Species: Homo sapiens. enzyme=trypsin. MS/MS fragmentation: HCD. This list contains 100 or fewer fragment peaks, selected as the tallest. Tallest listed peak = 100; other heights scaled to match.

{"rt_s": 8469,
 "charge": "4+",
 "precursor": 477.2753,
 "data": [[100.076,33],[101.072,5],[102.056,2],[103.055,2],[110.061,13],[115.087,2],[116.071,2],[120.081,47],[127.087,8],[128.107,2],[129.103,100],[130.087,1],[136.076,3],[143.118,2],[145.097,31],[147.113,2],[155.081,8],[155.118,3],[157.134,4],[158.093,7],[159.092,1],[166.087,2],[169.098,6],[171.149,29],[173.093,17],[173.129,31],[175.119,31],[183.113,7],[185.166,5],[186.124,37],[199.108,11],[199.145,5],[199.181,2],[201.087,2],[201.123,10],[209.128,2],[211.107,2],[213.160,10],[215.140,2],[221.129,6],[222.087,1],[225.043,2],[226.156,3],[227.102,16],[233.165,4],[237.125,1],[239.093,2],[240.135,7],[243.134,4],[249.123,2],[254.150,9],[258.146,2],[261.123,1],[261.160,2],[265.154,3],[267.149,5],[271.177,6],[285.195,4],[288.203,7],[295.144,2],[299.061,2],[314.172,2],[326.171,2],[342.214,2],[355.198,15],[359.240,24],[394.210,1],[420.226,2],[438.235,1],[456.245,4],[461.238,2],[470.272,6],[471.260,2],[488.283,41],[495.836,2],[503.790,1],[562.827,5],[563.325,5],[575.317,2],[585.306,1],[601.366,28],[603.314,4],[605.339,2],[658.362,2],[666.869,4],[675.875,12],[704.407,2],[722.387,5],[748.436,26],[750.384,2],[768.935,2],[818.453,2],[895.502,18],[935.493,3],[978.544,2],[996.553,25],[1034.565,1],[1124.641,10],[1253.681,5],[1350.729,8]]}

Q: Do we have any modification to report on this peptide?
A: No, nothing to report.

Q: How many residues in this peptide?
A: It contains 17 residues.

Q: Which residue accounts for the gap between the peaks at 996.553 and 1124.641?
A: The spacing comes out at 128.088. That corresponds to lysine (K), residue mass 128.095.

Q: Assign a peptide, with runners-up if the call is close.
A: ATVVGKPEKTFFLEALR [very strong]

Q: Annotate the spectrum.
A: 102.056 (imm. E), 120.081 (imm. F), 145.097 (a2), 155.081 (b2-18), 158.093 (y1-17), 171.149 (VV-28 internal), 173.093 (b2), 173.129 (TV-28 internal), 175.119 (y1), 183.113 (TV-18 internal), 186.124 (GK internal), 199.108 (PE-28 internal), 199.145 (VV internal), 201.087 (EA internal), 201.123 (TV internal), 215.140 (LE-28 internal), 221.129 (TF-28 internal), 226.156 (KP internal), 227.102 (PE internal), 233.165 (FL-28 internal), 240.135 (EK-18 internal), 243.134 (LE internal), 249.123 (TF internal), 254.150 (b3-18), 258.146 (EK internal), 261.160 (FL internal), 267.149 (FF-28 internal), 271.177 (y2-17), 285.195 (VGK internal), 288.203 (y2), 295.144 (FF internal), 314.172 (LEA internal), 342.214 (y3-17), 355.198 (KPE internal), 359.240 (y3), 456.245 (PEKT internal), 461.238 (FLEA internal), 470.272 (y4-18), 471.260 (y4-17), 488.283 (y4), 562.827 (y9(2+)), 563.325 (y9(2+) iso1), 601.366 (y5), 603.314 (PEKTF internal), 666.869 (y11-18(2+)), 675.875 (y11(2+)), 748.436 (y6), 750.384 (PEKTFF internal), 895.502 (y7), 978.544 (y8-18), 996.553 (y8), 1124.641 (y9), 1253.681 (y10)

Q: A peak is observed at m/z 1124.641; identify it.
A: m/z 1124.641 is due to y9, that is, the last 9 residues (KTFFLEALR), charge 1+.

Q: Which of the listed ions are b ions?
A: b2.